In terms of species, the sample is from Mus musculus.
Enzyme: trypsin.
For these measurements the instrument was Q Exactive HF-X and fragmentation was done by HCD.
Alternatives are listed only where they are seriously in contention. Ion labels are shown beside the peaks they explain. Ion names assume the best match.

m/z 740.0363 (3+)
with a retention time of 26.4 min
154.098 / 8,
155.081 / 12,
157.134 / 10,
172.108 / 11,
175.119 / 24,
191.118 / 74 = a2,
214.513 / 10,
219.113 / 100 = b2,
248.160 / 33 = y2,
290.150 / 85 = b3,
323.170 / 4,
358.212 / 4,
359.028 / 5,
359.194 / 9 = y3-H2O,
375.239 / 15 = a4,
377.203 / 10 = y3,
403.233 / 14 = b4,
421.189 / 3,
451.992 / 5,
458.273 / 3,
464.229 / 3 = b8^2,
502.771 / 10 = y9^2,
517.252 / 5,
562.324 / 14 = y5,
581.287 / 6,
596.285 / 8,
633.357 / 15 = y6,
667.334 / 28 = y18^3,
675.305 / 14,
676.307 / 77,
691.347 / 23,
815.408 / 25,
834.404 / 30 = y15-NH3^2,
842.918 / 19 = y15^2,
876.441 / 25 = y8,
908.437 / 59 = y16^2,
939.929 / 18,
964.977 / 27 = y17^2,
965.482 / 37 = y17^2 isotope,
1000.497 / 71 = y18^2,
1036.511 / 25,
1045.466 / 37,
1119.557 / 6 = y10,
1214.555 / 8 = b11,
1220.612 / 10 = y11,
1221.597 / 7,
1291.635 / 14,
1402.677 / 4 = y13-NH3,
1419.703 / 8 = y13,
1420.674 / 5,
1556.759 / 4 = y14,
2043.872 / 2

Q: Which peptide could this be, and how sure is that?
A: FAALMQHQATDKDQAGKETK
Confidence in the match: almost certain, 99%